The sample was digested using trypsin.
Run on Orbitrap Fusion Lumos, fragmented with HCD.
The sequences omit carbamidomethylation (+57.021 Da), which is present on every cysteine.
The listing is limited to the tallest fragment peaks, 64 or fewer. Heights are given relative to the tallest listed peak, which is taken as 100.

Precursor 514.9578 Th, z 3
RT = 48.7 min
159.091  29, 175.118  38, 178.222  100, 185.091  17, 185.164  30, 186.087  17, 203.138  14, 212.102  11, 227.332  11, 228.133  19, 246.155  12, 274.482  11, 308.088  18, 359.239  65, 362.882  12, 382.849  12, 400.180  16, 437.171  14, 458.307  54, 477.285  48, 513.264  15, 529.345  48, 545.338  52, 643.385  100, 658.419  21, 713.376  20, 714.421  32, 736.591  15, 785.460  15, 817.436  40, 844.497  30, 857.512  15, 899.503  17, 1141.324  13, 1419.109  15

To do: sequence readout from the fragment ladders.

For the precursor at m/z 514.9578 in charge state 3+, the neutral mass is 1541.852 Da.

y series, read from the C-terminus, starting from water plus a proton (19.018):
y1 175.118: +156.100 = R
y2 246.155: +71.037 = A
y3 359.239: +113.084 = L/I
y4 458.307: +99.068 = V
y5 529.345: +71.038 = A
y6 643.385: +114.040 = N
y7 714.421: +71.036 = A
y8 785.460: +71.039 = A
y9 899.503: +114.043 = N
Remaining mass between the last y ion and MH+: 643.36 = an unassigned stretch

What the steps support is [643.36]NAANAVLAR; they leave the rest open. Read L as L or I.

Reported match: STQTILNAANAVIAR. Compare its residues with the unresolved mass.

643.36 Da is STQTIL, whose residues add up to 643.354.
Total: 1541.853 Da calculated, 1541.852 Da from the precursor.

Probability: 99%
Peak labels: y1+ (175.118); internal NA (186.087); internal LN (228.133); y2+ (246.155); y3+ (359.239); b4-H2O+ (400.180); y4+ (458.307); b5-H2O+ (513.264); y5+ (529.345); y6+ (643.385); y7+ (714.421); y8+ (785.460); y9+ (899.503)